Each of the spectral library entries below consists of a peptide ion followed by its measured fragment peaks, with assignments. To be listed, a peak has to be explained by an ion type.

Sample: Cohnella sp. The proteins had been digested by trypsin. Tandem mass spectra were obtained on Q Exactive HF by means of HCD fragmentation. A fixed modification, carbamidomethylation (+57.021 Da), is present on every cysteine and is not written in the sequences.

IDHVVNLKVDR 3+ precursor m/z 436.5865
360.549|100 <y9^3+>
175.119|98 <y1>
389.215|88 <y3>
110.072|78 <Imm-H>
398.891|56 <y10^3+>
471.792|48 <y8^2+>
540.320|44 <y9^2+>
843.510|42 <y7>
517.314|39 <y4>
597.836|39 <y10^2+>
201.125|37 <a2>
744.440|28 <y6>
589.329|26 <y10-17^2+>
678.359|22 <b6>
352.162|21 <int(DHV)>
372.721|21 <y6^2+>
422.257|19 <y7^2+>
430.583|19 <precursor-18^3+>
942.579|18 <y8>
ID confidence: 0.99